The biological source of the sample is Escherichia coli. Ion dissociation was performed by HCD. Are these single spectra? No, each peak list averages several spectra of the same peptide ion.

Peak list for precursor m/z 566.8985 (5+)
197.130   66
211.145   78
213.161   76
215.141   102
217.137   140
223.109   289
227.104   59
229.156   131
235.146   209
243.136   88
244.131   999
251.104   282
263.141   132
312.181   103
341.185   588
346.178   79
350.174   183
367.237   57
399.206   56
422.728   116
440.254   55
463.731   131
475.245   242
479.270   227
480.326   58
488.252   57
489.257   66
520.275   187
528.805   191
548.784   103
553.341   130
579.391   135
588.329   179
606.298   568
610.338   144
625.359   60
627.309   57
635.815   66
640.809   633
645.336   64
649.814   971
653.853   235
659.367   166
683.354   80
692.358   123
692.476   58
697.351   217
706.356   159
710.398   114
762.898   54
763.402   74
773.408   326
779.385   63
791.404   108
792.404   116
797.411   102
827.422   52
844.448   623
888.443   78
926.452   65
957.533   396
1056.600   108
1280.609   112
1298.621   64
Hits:
- HNERLEFLGDSILSYVIANALYHR [firm]
Chemical formula: C128H196N36O37
Calculated mass: 2829.4562 Da
Bond coverage: 17 of 23
Species: Escherichia coli
Annotated peaks: 213.161 internal VI, 215.141 internal LE-28, 223.109 internal SY-28, 235.146 internal YV-28, 243.136 internal LE, 251.104 internal SY, 263.141 internal YV, 312.181 y2, 350.174 internal SYV, 422.728 y7^2, 463.731 b7^2, 475.245 y3, 479.270 y8^2, 520.275 b8^2, 528.805 y9^2, 548.784 b9^2, 588.329 y4, 606.298 b10^2, 610.338 y10^2, 640.809 b11-18^2, 645.336 y11-17^2, 649.814 b11^2, 653.853 y11^2, 659.367 y5, 697.351 b12-18^2, 706.356 b12^2, 710.398 y12^2, 762.898 b13^2, 763.402 b13^2 iso1, 773.408 y6, 779.385 b6, 797.411 b14-18^2, 827.422 y7-17, 844.448 y7, 926.452 b7, 957.533 y8, 1056.600 y9, 1280.609 b11-18, 1298.621 b11